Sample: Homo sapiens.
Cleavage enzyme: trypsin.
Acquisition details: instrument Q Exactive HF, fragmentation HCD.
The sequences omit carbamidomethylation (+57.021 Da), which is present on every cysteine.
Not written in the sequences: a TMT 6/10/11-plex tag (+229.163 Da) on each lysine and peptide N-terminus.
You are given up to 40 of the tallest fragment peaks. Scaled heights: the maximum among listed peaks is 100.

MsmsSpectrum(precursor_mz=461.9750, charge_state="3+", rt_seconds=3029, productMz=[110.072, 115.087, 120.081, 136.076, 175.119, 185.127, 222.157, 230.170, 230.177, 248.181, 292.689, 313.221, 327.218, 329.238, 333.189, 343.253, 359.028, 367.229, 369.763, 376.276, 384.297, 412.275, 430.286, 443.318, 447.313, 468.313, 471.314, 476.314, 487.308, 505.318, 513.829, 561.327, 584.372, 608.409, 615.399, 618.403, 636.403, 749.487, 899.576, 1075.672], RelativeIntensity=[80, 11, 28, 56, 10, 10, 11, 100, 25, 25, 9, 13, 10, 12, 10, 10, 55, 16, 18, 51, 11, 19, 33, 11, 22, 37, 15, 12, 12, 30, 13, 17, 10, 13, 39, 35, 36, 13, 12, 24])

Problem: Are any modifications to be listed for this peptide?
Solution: No.

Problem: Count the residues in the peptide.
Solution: Peptide length = 8 residues.

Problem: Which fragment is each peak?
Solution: {"y1 +K": 376.276, "y2 +E": 505.318, "y3 +L": 618.403, "b1 +I": 343.253, "y2-H2O": 487.308, "b5-NH3": 749.487, "intact tag": 230.170}

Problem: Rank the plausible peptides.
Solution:
1. ILGPRLEK (95%)